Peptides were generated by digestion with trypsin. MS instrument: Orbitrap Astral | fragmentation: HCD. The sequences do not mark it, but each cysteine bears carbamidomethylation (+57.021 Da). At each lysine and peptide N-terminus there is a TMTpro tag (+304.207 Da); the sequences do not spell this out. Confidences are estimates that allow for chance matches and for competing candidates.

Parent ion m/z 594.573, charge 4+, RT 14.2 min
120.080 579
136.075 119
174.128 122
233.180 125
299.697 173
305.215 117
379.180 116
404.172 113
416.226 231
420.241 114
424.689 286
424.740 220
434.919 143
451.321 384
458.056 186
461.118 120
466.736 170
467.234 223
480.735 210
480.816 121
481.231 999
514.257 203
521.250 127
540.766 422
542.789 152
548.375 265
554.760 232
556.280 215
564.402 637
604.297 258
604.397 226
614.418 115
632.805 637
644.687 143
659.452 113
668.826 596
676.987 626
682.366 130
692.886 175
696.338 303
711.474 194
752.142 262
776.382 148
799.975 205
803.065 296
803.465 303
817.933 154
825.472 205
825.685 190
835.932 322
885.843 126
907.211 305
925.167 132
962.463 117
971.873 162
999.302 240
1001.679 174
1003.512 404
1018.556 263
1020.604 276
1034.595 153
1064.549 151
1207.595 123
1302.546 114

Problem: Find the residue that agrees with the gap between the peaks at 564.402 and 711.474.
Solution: The residue matching the gap of 147.072 is phenylalanine (F), residue mass 147.068.

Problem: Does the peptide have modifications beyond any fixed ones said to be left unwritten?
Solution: No modification to report.

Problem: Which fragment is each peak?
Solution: 451.321 [y(1) +K]; 564.402 [y(2) +L]; 711.474 [y(3) +F]; 420.241 [b(1) +D]; 424.689 [b(4)++ +MHC]; 481.231 [b(5)++ +I]; 554.760 [b(6)++ +F]; 1207.595 [b(7) +V]; 604.297 [b(7)++]; 632.805 [b(8)++ +G]; 120.080 [imm(F)]; 305.215 [whole tag]

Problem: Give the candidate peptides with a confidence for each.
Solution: DMHCIFVGAESLFLK
ID confidence: 99%

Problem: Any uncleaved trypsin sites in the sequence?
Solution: No.